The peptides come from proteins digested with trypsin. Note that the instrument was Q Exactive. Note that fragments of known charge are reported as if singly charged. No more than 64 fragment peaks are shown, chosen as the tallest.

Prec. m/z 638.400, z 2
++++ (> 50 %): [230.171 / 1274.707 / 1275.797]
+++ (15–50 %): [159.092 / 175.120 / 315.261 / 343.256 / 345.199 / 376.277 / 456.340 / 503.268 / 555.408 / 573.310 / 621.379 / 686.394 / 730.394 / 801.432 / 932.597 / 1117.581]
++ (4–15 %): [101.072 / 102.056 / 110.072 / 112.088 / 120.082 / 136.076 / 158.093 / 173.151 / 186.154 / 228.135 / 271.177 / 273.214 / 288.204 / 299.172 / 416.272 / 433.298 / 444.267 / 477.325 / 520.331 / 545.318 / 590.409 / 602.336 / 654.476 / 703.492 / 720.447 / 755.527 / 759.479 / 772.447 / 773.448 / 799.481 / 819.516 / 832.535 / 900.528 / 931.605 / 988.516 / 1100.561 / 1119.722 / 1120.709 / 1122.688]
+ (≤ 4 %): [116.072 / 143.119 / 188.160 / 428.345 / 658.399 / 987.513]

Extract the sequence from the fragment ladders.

Precursor m/z 638.400, charge 2+, neutral mass 1274.785 Da.

y ions, from the C-terminus, starting at water plus a proton (19.018):
y1 376.277: +357.259 = K(+229.16)
y2 477.325: +101.048 = T
y3 590.409: +113.084 = L/I
y4 703.492: +113.083 = L/I
y5 832.535: +129.043 = E
y6 931.605: +99.070 = V
The last y ion falls 344.19 short of MH+, which corresponds to D with the terminal +229.16

Here is the b series, read from the N-terminus and starting from a proton (1.007):
b1 345.199: +344.192 = D with the terminal +229.16
b2 444.267: +99.068 = V
b3 573.310: +129.043 = E
b4 686.394: +113.084 = L/I
b5 799.481: +113.087 = L/I
b6 900.528: +101.047 = T
(MH+ - H2O) less the final b ion: 357.25 = K(+229.16)

Record: peptide (tmt)-DVEILTK(tmt), matched; mass 1274.785 Da, calculated. Caveat: nothing in these steps tells L from I.

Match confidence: 0.99
Fragment annotation: 376.277 (y1 +K(tmt)) | 477.325 (y2 +T) | 590.409 (y3 +L) | 703.492 (y4 +I) | 832.535 (y5 +E) | 931.605 (y6 +V) | 345.199 (b1 +(tmt)-D) | 444.267 (b2 +V) | 573.310 (b3 +E) | 686.394 (b4 +I) | 799.481 (b5 +L) | 900.528 (b6 +T) | 416.272 (a2) | 545.318 (a3) | 658.399 (a4) | 1275.797 (precursor) | 102.056 (imm(E)) | 230.171 (whole tag)